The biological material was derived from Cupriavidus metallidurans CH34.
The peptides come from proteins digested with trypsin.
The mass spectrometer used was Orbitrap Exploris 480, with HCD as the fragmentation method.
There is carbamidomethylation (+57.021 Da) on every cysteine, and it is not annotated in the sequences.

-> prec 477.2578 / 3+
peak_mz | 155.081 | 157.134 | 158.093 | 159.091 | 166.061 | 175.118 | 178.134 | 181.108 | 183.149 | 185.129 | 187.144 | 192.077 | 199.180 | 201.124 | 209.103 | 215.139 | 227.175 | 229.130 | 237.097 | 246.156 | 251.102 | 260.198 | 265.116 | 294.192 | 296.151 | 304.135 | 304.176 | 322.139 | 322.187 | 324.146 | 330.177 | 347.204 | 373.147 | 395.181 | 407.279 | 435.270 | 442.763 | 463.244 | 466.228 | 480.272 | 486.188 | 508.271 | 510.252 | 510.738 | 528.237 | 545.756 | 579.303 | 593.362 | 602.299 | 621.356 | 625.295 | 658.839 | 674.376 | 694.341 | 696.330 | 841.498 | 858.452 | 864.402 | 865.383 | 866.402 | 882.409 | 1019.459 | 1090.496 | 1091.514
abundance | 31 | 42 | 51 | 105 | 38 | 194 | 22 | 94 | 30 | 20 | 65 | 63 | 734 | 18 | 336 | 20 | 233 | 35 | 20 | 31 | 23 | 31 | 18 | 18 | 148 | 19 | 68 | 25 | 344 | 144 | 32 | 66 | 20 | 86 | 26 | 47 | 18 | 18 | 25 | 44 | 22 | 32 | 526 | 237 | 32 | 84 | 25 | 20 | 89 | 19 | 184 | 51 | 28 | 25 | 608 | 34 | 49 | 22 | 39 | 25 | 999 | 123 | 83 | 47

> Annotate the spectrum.
y1 175.118; y2 246.156; y3 347.204; y5 625.295; y6 696.330; y7 882.409; y8 1019.459; y9 1090.496; y9 2+ 545.756; y10 2+ 602.299; y11 2+ 658.839; b2 227.175; y1-NH3 158.093; y2-NH3 229.130; y3-NH3 330.177; y7-H2O 864.402; y7-NH3 865.383; a2 199.180; int(LA-CO) 157.134; int(AH-CO) 181.108; int(LA) 185.129; int(AH) 209.103; int(YT) 265.116; int(HW-CO) 296.151; int(LAH) 322.187; int(HW) 324.146; int(WAD) 373.147; int(AHW) 395.181; int(LLAH) 435.270; imm(W) 159.091

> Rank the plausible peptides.
LLLAHWADYTAR [99%]

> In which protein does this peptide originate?
GCN5-related N-acetyltransferase (Rmet_2776, Q1LJM7), residues 114 to 125.

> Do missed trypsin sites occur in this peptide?
Zero.

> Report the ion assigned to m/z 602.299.
m/z 602.299 is identified as y10 2+, representing the last 10 residues (LAHWADYTAR), charge 2+.

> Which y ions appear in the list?
y1, y2, y3, y5, y6, y7, y8, y9, y10 and y11.